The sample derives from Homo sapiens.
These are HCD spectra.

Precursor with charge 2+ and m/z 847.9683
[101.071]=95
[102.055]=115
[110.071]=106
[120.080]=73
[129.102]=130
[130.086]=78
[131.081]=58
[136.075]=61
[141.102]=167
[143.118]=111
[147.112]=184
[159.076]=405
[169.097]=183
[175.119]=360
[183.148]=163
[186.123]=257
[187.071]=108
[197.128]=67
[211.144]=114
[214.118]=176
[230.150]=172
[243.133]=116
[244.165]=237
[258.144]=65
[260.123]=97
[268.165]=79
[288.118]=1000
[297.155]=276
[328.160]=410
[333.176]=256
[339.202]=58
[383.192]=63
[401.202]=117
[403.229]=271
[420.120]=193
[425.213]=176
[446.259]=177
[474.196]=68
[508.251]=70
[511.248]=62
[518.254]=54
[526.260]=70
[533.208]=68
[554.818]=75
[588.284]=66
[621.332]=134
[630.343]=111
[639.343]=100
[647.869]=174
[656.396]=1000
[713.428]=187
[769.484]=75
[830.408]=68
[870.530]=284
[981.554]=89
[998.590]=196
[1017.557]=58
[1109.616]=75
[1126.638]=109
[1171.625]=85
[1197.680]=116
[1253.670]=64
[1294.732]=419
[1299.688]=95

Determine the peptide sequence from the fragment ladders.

Precursor neutral mass is 1693.922 Da (m/z 847.9683, charge state 2+).

From a start of water plus a proton (19.018), the y ions read from the C-terminal end:
y1 147.112: +128.094 = K
y ion 333.176: +186.064 = a gap, perhaps W, or A + D, or E + G
y ion 446.259: +113.083 = L/I
y ion 656.396: +210.137 = a gap, perhaps L/I + P
y ion 769.484: +113.088 = L/I
y ion 870.530: +101.046 = T
y ion 998.590: +128.060 = Q
y ion 1126.638: +128.048 = Q
y ion 1197.680: +71.042 = A
y ion 1294.732: +97.052 = P
What remains between the final y ion and the whole peptide (MH+)? 400.20 = a gap that this step does not resolve

b-ion series, N-terminus onward, starting at 1.007 (a proton):
b2 159.076: +158.069 = a gap, perhaps A + S, or G + T
b3 288.118: +129.042 = E
b4 401.202: +113.084 = L/I

Partial sequence: {158.069}ELPAQQTL{210.137}L{186.064}K. L stands for leucine or isoleucine, which have the same mass.

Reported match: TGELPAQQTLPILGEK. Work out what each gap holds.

The gap of 158.069 is TG, calculated 158.069.
The gap of 210.137 is PI, calculated 210.137.
The gap of 186.064 is GE, calculated 186.064.
Calculated mass 1693.925 Da; observed 1693.922 Da.

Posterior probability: 0.99
Peak annotations:
- immonium Q, 101.071
- immonium E, 102.055
- y1-H2O, 129.102
- y1-NH3, 130.086
- a2, 131.081
- int PA-CO, 141.102
- y1, 147.112
- b2, 159.076
- int PA, 169.097
- int LP-CO, 183.148
- int GE, 187.071
- int LP, 211.144
- int EL, 243.133
- y2-H2O, 258.144
- a3, 260.123
- b3, 288.118
- int PAQ, 297.155
- int AQQ, 328.160
- y3, 333.176
- b4-H2O, 383.192
- b4, 401.202
- int PAQQ, 425.213
- y4, 446.259
- int PAQQT, 526.260
- y10-H2O++, 554.818
- int PAQQTL, 639.343
- y12++, 647.869
- y6, 656.396
- y7, 769.484
- y8, 870.530
- y9-NH3, 981.554
- y9, 998.590
- y10-NH3, 1109.616
- y10, 1126.638
- y11, 1197.680
- y12, 1294.732